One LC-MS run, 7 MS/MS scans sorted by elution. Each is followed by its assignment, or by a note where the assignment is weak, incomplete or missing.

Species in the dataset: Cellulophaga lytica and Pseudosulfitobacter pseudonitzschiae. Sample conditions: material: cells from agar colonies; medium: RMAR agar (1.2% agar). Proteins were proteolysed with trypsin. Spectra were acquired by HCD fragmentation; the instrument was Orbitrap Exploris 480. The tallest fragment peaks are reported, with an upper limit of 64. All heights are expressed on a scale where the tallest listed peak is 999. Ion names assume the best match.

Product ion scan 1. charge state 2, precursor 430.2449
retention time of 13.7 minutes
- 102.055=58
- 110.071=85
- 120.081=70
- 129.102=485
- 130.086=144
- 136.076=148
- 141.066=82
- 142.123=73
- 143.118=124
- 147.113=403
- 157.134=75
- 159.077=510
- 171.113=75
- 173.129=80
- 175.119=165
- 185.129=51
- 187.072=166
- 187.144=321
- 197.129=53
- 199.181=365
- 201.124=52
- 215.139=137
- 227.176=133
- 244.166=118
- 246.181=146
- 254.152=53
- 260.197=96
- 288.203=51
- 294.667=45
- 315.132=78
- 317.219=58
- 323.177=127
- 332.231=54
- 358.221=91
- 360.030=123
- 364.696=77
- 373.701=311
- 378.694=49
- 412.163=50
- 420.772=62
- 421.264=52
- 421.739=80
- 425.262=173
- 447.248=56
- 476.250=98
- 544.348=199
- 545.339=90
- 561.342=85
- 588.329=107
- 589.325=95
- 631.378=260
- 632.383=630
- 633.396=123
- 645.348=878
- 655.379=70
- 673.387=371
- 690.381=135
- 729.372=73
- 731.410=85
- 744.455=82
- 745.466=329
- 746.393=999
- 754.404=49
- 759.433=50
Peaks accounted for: 110.071 imm H | 136.076 imm Y | 175.119 y1 | 187.144 a2 | 197.129 b2-H2O | 215.139 b2 | 244.166 a3 | 254.152 b3-H2O | 288.203 y2 | 294.667 y4++ | 323.177 y5++ | 364.696 y6-H2O++ | 373.701 y6++ | 425.262 y3 | 588.329 y4 | 645.348 y5 | 729.372 y6-NH3 | 746.393 y6
Possible sequences: {"ITGYHLR": "confident"}
Formula: C39H62N12O10; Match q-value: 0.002; Precursor neutral mass: 858.475 Da

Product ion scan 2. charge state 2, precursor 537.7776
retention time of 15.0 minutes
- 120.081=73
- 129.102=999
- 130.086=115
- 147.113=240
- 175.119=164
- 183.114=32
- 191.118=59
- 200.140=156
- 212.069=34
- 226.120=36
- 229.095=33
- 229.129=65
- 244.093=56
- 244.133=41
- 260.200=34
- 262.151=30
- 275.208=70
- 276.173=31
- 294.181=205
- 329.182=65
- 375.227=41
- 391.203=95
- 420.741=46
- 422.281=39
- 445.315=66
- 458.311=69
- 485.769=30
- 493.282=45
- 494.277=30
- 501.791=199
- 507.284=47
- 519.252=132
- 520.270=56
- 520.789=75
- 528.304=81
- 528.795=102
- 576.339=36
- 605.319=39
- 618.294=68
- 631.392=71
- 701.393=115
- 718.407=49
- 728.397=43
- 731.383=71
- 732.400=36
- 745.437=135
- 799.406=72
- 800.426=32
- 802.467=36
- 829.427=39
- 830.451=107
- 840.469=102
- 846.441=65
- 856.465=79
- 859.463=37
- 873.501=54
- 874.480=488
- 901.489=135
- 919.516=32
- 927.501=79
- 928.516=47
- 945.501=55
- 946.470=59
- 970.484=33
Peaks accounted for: 129.102 y1-H2O | 130.086 y1-NH3 | 147.113 y1 | 212.069 b2-NH3 | 229.095 b2 | 244.133 y2-H2O | 605.319 y5 | 718.407 y6 | 829.427 y7-NH3 | 846.441 y7
Possible sequences: {"NNQIELTDK": "likely"}
Precursor neutral mass: 1073.541 Da

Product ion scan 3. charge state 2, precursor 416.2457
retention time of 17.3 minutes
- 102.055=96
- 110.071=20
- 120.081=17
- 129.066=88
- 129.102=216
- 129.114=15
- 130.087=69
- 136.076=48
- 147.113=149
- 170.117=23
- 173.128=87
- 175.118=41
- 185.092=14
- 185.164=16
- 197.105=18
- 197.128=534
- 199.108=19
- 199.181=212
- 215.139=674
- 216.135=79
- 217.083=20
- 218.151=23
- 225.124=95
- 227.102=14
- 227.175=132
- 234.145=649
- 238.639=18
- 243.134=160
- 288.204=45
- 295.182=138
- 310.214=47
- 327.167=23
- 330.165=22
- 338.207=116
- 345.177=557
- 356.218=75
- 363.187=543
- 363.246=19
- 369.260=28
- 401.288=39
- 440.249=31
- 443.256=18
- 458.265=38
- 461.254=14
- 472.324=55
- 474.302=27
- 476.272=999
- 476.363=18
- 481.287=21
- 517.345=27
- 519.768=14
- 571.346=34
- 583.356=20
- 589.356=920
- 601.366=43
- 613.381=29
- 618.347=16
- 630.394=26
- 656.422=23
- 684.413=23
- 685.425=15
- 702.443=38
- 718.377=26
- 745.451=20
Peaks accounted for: 102.055 a1 | 129.102 y1-H2O | 130.087 y1-NH3 | 147.113 y1 | 199.181 int II-CO | 215.139 a2 | 216.135 y2-H2O | 217.083 int ES | 225.124 b2-H2O | 227.175 int II | 234.145 y2 | 238.639 y4++ | 243.134 b2 | 295.182 y5++ | 330.165 int IES | 338.207 b3-H2O | 345.177 y3-H2O | 356.218 b3 | 363.187 y3 | 458.265 y4-H2O | 476.272 y4 | 571.346 y5-H2O | 589.356 y5 | 702.443 y6
Possible sequences: {"EIIIESK": "probable"}
Formula: C37H66N8O13; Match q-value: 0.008; Precursor neutral mass: 830.477 Da

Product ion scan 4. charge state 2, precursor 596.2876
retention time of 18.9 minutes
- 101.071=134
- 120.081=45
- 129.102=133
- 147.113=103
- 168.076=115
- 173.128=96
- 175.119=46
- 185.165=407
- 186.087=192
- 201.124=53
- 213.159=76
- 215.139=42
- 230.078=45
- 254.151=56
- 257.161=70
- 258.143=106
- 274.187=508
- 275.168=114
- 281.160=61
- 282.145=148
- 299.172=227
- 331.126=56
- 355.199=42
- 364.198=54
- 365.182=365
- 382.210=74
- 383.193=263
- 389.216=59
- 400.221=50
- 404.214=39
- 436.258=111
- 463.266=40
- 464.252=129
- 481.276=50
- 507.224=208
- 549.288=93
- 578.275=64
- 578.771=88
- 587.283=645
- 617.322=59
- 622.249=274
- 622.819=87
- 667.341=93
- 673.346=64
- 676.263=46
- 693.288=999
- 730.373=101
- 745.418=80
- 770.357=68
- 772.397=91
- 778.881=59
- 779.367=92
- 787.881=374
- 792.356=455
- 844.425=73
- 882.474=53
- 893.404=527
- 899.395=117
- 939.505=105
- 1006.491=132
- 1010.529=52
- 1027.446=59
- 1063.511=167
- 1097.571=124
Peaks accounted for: nothing assigned
Possible sequences: unknown
Precursor neutral mass: 1190.561 Da

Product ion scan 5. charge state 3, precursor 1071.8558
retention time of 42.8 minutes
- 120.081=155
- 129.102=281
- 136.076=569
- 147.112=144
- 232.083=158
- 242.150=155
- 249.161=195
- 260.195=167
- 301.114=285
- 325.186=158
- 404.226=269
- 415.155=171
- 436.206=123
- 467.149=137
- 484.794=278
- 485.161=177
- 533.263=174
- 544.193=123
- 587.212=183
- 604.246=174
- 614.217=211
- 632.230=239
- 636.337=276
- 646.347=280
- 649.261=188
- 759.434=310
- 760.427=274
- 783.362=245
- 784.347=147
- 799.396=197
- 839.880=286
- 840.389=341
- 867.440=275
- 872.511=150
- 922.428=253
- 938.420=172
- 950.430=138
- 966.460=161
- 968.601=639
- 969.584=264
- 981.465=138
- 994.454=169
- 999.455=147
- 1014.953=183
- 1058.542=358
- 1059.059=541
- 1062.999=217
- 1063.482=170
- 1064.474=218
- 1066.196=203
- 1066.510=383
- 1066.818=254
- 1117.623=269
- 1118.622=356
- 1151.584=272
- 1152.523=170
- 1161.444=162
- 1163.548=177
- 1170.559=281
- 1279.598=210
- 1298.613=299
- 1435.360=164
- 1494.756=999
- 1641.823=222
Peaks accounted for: nothing assigned
Possible sequences: not identified
Precursor neutral mass: 3212.546 Da
Seems to contain ions of: NNDAEINAQEDEPLEINSVSSALIIEGATR (3+, m/z 1071.53): 404.226 y4 | 415.155 b4 | 646.347 y6 | 759.434 y7 | 1117.623 y11

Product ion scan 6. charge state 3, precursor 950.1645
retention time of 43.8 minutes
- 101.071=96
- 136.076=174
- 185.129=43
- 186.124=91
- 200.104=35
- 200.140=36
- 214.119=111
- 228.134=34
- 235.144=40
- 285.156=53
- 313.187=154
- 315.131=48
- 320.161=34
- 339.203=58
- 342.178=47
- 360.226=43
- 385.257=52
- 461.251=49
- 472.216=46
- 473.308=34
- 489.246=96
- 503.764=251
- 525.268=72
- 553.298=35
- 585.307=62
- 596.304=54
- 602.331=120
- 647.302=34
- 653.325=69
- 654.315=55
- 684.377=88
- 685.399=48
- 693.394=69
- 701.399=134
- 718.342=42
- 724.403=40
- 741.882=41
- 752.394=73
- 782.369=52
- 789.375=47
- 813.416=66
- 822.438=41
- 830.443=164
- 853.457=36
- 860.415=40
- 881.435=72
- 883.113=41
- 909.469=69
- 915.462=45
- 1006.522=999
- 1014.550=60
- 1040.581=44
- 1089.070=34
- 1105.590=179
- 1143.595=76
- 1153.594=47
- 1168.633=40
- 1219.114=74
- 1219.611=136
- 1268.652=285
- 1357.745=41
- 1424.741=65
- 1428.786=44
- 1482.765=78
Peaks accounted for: nothing assigned
Possible sequences: no confident match
Precursor neutral mass: 2847.472 Da

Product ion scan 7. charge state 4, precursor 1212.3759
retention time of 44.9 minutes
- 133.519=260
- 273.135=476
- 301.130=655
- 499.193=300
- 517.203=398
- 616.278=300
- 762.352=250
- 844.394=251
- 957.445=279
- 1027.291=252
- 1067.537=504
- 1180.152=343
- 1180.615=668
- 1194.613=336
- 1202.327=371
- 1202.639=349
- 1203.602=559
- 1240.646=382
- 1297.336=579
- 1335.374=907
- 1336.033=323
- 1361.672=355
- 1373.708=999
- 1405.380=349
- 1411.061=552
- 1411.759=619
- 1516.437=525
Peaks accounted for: nothing assigned
Possible sequences: no confident match
Precursor neutral mass: 4845.474 Da